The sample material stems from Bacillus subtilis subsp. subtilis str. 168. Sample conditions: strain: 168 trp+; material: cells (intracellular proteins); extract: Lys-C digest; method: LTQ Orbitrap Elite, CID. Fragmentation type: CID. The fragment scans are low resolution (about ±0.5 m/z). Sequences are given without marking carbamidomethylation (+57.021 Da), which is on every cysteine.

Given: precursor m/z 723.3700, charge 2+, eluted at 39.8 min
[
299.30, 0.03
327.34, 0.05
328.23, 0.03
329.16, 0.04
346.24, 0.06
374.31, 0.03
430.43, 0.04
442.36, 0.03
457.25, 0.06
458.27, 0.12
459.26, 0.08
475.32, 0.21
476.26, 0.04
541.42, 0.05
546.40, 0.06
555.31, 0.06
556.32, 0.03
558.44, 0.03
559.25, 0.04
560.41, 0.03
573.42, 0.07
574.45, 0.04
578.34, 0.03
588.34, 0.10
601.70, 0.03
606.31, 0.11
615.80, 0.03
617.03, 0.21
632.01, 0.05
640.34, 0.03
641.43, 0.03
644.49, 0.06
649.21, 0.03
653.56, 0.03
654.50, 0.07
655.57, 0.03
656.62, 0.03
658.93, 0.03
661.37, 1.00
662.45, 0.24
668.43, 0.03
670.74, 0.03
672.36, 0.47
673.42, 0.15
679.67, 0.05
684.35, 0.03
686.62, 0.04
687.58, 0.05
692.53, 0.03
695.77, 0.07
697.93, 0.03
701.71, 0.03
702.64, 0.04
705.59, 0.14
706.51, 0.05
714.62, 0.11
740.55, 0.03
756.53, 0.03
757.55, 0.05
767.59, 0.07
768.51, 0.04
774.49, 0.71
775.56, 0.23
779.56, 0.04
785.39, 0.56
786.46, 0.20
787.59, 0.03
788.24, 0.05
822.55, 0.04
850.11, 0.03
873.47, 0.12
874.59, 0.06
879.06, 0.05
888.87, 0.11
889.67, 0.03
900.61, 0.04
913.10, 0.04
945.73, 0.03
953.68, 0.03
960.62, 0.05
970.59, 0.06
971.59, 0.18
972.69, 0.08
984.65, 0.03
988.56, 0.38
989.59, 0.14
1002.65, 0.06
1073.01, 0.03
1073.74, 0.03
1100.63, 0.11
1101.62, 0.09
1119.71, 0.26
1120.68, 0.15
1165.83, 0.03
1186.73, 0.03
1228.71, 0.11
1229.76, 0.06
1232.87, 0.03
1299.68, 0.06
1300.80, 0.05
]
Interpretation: GGVIMDVIN[Deamidated]AEQAK (very high)
Modified residues: deamidation on N9
Calculated mass: 1444.7232 Da
Error: +1.6 ppm
Share of listed intensity explained: 69%
Bond coverage: 11 of 13
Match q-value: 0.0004
Source protein: Pyridoxal 5'-phosphate synthase subunit PdxS (pdxS, P37527)
Residues: 19-32
Order taken from the database: G1-V3
Peak labels: 299.30 -> a4, 327.34 -> b4, 346.24 -> y3, 458.27 -> b5, 475.32 -> y4, 476.26 -> y4 13C, 546.40 -> y5, 555.31 -> b6-H2O, 573.42 -> b6, 617.03 -> y11++, 661.37 -> y6, 662.45 -> y6 13C, 672.36 -> b7, 673.42 -> b7 13C, 714.62 -> parent-H2O++, 756.53 -> y7-H2O, 774.49 -> y7, 775.56 -> y7 13C, 785.39 -> b8, 786.46 -> b8 13C, 873.47 -> y8, 874.59 -> y8 13C, 900.61 -> b9, 970.59 -> y9-H2O, 971.59 -> b10, 972.69 -> b10 13C, 988.56 -> y9, 989.59 -> y9 13C, 1100.63 -> b11, 1119.71 -> y10, 1120.68 -> y10 13C, 1228.71 -> b12, 1229.76 -> b12 13C, 1299.68 -> b13, 1300.80 -> b13 13C